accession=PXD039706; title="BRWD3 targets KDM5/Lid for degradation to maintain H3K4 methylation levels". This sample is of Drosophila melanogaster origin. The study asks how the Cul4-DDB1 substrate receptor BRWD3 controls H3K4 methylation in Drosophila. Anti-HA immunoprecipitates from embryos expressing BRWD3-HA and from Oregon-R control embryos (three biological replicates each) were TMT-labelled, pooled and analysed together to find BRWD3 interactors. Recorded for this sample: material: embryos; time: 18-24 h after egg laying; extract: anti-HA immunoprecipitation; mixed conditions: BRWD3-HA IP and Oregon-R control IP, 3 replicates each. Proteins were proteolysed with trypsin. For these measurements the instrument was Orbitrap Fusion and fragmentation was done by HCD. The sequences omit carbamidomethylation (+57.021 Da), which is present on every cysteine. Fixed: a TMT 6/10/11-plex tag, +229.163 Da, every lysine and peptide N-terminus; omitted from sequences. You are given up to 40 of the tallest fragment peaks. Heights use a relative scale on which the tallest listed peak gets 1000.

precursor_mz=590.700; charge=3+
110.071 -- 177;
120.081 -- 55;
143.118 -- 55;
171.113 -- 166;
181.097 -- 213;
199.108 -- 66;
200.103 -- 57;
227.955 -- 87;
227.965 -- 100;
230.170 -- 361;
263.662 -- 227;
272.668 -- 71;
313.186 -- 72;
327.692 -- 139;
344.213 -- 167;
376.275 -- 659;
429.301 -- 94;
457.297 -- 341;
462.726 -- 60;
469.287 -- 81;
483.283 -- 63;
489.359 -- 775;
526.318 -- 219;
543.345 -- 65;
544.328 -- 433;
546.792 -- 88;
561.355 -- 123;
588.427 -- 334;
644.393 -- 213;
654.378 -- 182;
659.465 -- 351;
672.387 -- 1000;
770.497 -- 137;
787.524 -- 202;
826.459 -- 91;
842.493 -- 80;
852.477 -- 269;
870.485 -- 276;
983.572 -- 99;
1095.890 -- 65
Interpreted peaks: 143.118 = AV-CO internal; 171.113 = AV internal; 181.097 = PT-H2O internal; 199.108 = PT internal; 200.103 = QA internal; 230.170 = whole tag; 313.186 = IQA internal; 344.213 = b1; 376.275 = y1; 429.301 = a2; 457.297 = b2; 489.359 = y2; 526.318 = b3-H2O; 544.328 = b3; 588.427 = y3; 644.393 = a4; 654.378 = b4-H2O; 659.465 = y4; 672.387 = b4; 770.497 = y5-NH3; 787.524 = y5; 842.493 = a6; 852.477 = b6-H2O; 870.485 = b6; 983.572 = b7
Match: NLSQPTIQAVLK
Assignment confidence: 0.99
Matched intensity: 82%
Backbone bonds with an ion: 10 of 11
Measured neutral mass: 1769.078 Da